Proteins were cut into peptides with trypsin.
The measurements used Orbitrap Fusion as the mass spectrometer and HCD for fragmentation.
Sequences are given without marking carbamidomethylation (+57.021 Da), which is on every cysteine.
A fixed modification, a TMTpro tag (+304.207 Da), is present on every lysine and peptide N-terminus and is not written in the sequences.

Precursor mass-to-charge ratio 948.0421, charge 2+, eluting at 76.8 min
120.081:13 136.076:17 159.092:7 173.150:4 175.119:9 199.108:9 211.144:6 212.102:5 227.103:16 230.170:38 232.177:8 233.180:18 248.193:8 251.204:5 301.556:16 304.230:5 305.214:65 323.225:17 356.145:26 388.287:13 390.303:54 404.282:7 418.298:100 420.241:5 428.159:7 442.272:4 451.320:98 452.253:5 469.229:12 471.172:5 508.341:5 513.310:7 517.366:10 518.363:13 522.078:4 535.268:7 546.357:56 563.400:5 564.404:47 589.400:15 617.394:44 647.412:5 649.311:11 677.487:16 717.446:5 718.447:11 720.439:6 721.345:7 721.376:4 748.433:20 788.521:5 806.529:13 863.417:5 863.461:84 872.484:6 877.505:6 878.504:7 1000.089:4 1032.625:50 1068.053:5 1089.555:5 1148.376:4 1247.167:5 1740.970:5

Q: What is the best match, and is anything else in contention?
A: LQAMDPEEILK (secure)

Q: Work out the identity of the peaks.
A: 451.320: y1 | 564.404: y2 | 677.487: y3 | 806.529: y4 | 1032.625: y6 | 418.298: b1 | 546.357: b2 | 617.394: b3 | 748.433: b4 | 863.461: b5 | 1089.555: b7 | 788.521: y4-H2O | 390.303: a1 | 518.363: a2 | 589.400: a3 | 720.439: a4 | 199.108: internal-PE-CO | 227.103: internal-PE | 356.145: internal-PEE | 469.229: internal-PEEI | 471.172: internal-DPEE | 305.214: intact tag

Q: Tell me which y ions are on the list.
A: y1, y2, y3, y4 and y6.

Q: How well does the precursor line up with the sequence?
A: The theoretical m/z is 948.0438, which gives an error of -1.8 ppm.

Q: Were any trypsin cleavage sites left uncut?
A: The peptide contains none.

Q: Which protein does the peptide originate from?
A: RNA polymerase II-associated protein 1 (Rpap1, Q3T1I9), residues 235 to 245.